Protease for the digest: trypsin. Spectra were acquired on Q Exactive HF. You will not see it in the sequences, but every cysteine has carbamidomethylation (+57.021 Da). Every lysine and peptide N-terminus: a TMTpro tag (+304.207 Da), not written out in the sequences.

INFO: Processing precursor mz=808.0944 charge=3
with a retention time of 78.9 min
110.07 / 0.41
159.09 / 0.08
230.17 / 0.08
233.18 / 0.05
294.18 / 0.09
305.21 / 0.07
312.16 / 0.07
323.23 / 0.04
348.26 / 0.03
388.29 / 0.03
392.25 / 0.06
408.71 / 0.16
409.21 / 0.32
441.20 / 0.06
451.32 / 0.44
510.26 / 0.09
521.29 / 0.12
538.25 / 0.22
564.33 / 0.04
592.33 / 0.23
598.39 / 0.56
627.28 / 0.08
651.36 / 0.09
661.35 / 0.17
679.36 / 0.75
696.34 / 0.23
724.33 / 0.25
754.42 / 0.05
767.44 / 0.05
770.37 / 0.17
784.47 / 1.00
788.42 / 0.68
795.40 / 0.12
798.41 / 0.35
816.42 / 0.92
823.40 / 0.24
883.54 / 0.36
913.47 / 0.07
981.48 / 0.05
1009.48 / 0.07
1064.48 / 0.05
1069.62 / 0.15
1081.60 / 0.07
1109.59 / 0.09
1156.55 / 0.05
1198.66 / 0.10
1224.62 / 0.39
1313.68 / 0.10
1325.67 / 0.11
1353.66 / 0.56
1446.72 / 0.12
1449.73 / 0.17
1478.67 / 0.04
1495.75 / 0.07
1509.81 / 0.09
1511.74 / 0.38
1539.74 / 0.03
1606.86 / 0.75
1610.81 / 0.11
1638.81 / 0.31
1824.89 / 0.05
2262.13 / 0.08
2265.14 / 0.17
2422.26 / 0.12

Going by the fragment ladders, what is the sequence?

Neutral mass 2421.261 Da (precursor m/z 808.0944, 3+).

From the C-terminus, the y series, with water plus one proton (19.018) as its origin:
y1 451.32: +432.30 = K(+304.21)
y2 598.39: +147.07 = F
y3 784.47: +186.08 = W
y4 883.54: +99.07 = V
y5 1069.62: +186.08 = W
y6 1198.66: +129.04 = E
y7 1313.68: +115.02 = D
y9 1509.81: +196.13 = a gap consistent with P + V
y10 1606.86: +97.05 = P
Remainder from the last y ion to MH+: 815.41 = residues left unassigned

Take a proton (1.007) as the start and read the b series from the N-terminus:
b1 392.25: +391.24 = S with the terminal +304.21
b2 521.29: +129.04 = E
b3 592.33: +71.04 = A
b4 679.36: +87.03 = S
b5 816.42: +137.06 = H
b6 913.47: +97.05 = P
b8 1109.59: +196.12 = a gap consistent with P + V
b9 1224.62: +115.03 = D
b10 1353.66: +129.04 = E
b11 1539.74: +186.08 = W
b12 1638.81: +99.07 = V
b13 1824.89: +186.08 = W
The whole peptide (MH+ - H2O) lies 579.37 above the last b ion, matching a gap consistent with F + K(+304.21)

Partial sequence: SEASHP[196.12 Da]DEWVWFK.

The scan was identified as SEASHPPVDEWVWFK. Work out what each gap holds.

196.12 = PV (calculated 196.121)
The whole peptide comes to 2421.261 Da, against 2421.261 measured.

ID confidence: near certain, 99%
Fragment annotation: 451.32: y1, 598.39: y2, 784.47: y3, 883.54: y4, 1069.62: y5, 1198.66: y6, 1313.68: y7, 1509.81: y9, 1606.86: y10, 392.25: b1, 521.29: b2, 592.33: b3, 679.36: b4, 816.42: b5, 408.71: b5++, 913.47: b6, 1109.59: b8, 1224.62: b9, 1353.66: b10, 1539.74: b11, 770.37: b11++, 1638.81: b12, 1824.89: b13, 767.44: y3-NH3, 661.35: b4-H2O, 798.41: b5-H2O, 564.33: a3, 651.36: a4, 788.42: a5, 1081.60: a8, 1325.67: a10, 1511.74: a11, 1610.81: a12, 2422.26: precursor, 294.18: int PPV, 312.16: int PVD, 409.21: int PPVD, 441.20: int PVDE, 538.25: int PPVDE, 627.28: int PVDEW, 724.33: int PPVDEW, 110.07: Imm-H, 159.09: Imm-W, 305.21: cleaved tag